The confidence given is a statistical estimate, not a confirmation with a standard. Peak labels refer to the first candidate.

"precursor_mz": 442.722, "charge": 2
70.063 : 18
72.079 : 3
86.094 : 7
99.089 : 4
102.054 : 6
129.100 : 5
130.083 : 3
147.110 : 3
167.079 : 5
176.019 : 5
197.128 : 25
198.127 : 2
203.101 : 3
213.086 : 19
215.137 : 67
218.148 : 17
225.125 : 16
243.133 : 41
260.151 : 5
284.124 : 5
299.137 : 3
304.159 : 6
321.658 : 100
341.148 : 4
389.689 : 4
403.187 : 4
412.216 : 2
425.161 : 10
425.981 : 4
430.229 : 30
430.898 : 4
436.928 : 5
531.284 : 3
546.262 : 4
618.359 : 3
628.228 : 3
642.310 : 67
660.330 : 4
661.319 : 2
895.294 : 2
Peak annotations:
147.11: y1 +K
218.15: y2 +A
430.23: y4 +PD
642.31: y6 +PD
321.66: y6 2+
243.13: b2 +EI
412.22: y4-H2O
225.13: b2-H2O
102.05: a1
215.14: a2
213.09: int. PD
284.12: int. PDA
70.06: Imm-P
86.09: Imm-L/I
Candidate: EIPDPDAK 90%
PTMs: none; Bond coverage: 4 of 7; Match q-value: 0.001; Observed mass: 883.429 Da

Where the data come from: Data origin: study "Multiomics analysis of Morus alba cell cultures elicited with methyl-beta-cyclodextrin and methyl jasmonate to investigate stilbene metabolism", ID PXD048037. Species: Morus alba. Sample conditions: material: suspension culture cells; extract: total protein, phenol extraction, tryptic digest. Enzymatic digestion was performed using trypsin. Mass spectrometer: 6550 iFunnel Q-TOF LC/MS. Fragmentation method: CID.